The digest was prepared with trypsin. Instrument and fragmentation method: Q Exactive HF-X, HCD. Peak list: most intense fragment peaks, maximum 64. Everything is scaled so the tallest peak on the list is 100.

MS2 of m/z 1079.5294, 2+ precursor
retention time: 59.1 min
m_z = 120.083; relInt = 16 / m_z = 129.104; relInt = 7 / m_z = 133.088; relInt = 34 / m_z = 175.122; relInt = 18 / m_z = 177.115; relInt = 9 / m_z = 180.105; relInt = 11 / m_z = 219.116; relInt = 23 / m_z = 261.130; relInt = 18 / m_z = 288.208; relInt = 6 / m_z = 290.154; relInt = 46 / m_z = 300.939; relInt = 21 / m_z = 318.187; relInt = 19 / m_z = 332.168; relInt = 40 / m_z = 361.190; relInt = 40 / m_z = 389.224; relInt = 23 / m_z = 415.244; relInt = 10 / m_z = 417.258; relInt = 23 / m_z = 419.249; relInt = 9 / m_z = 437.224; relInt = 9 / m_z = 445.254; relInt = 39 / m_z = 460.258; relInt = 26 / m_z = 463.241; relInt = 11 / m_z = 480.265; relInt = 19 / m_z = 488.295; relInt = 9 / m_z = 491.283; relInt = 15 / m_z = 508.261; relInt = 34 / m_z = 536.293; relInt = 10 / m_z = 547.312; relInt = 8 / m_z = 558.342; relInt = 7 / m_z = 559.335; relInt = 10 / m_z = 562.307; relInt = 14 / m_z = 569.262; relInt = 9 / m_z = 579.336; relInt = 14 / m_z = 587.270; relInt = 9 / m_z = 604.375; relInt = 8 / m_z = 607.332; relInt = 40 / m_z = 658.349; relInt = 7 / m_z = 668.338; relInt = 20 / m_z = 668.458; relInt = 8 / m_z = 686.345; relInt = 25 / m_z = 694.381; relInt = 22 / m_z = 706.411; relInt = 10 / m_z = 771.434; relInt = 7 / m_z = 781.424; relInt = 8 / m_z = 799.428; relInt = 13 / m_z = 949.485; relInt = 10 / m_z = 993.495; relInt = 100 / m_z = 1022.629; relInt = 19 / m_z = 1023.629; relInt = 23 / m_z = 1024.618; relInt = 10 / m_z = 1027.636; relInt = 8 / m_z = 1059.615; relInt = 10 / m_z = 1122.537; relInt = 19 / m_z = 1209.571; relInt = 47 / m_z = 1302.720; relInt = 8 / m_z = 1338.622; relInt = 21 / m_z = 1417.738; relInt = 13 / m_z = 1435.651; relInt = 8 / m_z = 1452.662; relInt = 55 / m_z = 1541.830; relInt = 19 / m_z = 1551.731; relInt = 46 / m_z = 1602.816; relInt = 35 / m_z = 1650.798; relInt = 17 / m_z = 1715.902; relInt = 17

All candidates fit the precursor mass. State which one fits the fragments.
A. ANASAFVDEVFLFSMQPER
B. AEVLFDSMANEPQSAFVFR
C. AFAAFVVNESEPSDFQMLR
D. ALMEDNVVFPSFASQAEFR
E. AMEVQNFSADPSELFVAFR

C

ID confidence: almost certain
Annotated peaks: 120.08 Imm-F, 175.12 y1+, 219.12 b2+, 288.21 y2+, 290.15 b3+, 318.19 internal AFV, 361.19 b4+, 389.22 internal AAFV, 417.26 internal AFVV, 419.25 y3+, 437.22 internal FAAF, 460.26 internal FVVN, 480.27 a5+, 508.26 b5+, 547.31 y4+, 579.34 a6+, 607.33 b6+, 694.38 y5+, 949.49 b9+, 993.50 y8+, 1122.54 y9+, 1209.57 y10+, 1338.62 y11+, 1435.65 y12-NH3+, 1452.66 y12+, 1551.73 y13+, 1650.80 y14+